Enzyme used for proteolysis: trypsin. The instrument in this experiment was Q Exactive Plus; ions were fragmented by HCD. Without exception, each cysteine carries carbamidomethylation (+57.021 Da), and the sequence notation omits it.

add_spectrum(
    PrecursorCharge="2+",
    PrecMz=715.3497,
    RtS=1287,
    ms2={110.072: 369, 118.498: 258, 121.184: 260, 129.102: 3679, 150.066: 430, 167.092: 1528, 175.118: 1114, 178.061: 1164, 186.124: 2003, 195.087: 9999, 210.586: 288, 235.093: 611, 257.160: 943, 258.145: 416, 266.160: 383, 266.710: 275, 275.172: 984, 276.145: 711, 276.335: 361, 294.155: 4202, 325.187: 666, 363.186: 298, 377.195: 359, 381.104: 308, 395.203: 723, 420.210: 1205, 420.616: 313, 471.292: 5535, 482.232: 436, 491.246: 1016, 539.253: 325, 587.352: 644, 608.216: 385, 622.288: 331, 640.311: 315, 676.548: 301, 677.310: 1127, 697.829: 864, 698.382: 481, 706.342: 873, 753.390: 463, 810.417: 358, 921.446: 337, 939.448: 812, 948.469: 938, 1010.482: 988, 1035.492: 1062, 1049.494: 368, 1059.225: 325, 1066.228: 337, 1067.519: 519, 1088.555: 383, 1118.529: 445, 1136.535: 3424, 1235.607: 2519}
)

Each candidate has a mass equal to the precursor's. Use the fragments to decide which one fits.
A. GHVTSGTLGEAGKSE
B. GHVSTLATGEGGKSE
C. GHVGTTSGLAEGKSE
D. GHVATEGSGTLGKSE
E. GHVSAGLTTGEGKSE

A
How many b and y ions does each candidate match? 21 for A, 12 for B, 11 for C, 9 for D and 11 for E.

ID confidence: very high, 99%
Fragment annotation: b2 at 195.09, b3 at 294.16, y12 at 1136.54, y13 at 1235.61, GK internal at 186.12, a2 at 167.09, y4 at 420.21, y7 at 677.31, y11 at 1035.49, y5 at 491.25, b11 at 1010.48, AGK internal at 257.16, y10 at 948.47, p-H2O++ at 706.34, b10 at 939.45, b4 at 395.20, b3-H2O at 276.15, y2 at 235.09, b12 at 1067.52, b8 at 753.39, y12-H2O at 1118.53, b5 at 482.23, a3 at 266.16, immonium H at 110.07, b12-H2O at 1049.49, b8++ at 377.20, b9 at 810.42, b10-H2O at 921.45, b7-H2O at 622.29, b6 at 539.25, b7 at 640.31, y3 at 363.19